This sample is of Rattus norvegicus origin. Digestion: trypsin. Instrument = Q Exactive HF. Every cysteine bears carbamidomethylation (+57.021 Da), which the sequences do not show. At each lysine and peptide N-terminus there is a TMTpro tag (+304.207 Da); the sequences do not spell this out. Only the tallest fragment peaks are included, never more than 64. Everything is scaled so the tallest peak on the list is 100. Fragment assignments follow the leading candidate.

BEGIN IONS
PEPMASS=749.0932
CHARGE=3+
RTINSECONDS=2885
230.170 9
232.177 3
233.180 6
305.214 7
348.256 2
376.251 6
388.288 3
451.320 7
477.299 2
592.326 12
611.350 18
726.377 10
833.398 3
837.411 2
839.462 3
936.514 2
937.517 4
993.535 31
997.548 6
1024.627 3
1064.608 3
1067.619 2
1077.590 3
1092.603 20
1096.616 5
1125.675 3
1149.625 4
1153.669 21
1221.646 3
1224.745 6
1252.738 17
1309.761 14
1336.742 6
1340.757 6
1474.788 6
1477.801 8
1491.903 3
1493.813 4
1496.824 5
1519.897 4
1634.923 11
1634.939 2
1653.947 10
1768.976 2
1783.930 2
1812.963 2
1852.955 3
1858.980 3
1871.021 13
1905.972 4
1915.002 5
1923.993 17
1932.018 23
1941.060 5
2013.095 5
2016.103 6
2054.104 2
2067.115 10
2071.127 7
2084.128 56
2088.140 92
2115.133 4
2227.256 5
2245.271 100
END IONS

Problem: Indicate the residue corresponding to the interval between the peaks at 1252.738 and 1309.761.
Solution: Gap 57.023: glycine (G), residue mass 57.021.

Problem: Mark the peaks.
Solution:
  451.320 y1+ +K
  611.350 y2+ +C
  726.377 y3+ +D
  839.462 y4+ +L
  936.514 y5+ +P
  993.535 y6+ +G
  1092.603 y7+ +V
  1221.646 y8+ +E
  1653.947 y9+ +K
  1768.976 y10+ +D
  376.251 b1+ +A
  477.299 b2+ +T
  592.326 b3+ +D
  1024.627 b4+ +K
  1153.669 b5+ +E
  1252.738 b6+ +V
  1309.761 b7+ +G
  1519.897 b9+ +PL
  1634.923 b10+ +D
  348.256 a1+
  1125.675 a5+
  1224.745 a6+
  1491.903 a9+
  2245.271 prec+
  305.214 whole tag

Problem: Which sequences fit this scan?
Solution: ATDKEVGPLDCK (prob. 0.99)

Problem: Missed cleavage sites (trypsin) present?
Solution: The number of missed sites is 1: after K4.

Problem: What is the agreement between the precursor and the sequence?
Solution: Calculation gives m/z 749.0941, hence an error of -1.2 ppm.

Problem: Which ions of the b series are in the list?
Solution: b1, b2, b3, b4, b5, b6, b7, b9 and b10.